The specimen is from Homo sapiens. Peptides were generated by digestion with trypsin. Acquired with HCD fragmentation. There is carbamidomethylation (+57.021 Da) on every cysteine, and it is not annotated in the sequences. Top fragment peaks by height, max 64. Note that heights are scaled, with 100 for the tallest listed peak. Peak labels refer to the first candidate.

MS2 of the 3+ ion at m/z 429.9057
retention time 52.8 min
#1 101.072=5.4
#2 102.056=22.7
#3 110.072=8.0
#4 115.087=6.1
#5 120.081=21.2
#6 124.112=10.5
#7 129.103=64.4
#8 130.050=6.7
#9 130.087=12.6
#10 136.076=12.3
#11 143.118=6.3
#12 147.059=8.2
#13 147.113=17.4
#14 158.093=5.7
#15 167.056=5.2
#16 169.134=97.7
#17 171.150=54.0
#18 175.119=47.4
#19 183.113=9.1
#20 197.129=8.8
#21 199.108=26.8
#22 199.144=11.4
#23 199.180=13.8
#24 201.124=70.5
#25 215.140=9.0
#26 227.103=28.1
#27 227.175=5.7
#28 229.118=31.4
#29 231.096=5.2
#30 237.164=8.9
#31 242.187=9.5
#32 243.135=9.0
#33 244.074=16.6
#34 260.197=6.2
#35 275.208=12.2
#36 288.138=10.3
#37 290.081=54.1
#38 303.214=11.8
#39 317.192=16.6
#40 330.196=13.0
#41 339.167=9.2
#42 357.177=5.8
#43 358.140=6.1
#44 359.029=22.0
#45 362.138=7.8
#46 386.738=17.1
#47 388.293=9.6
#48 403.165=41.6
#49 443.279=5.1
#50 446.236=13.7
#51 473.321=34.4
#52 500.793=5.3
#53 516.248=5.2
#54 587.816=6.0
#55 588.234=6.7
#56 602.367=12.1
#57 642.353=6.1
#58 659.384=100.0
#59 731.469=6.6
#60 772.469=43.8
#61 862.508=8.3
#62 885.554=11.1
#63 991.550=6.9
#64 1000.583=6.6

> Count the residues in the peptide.
Its length is 11 residues.

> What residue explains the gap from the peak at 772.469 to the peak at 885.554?
It works out to 113.085, which fits leucine or isoleucine (L/I) (residue mass 113.084).

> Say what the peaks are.
659.384 y6
129.103 a1
175.119 y1
772.469 y7
403.165 b3
473.321 y4
102.056 immonium E
386.738 y7++
330.196 y6++
602.367 y5
303.214 y2
885.554 y8
288.138 b2
237.164 y4++
1000.583 y9
642.353 y6-NH3
357.177 internal LGEG
158.093 y1-NH3
500.793 y9++
516.248 b4
443.279 y8++

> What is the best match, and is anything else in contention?
[+43.0058]-LMDLLGEGLKR (90%)

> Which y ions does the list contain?
y1, y2, y4, y5, y6, y7, y8 and y9.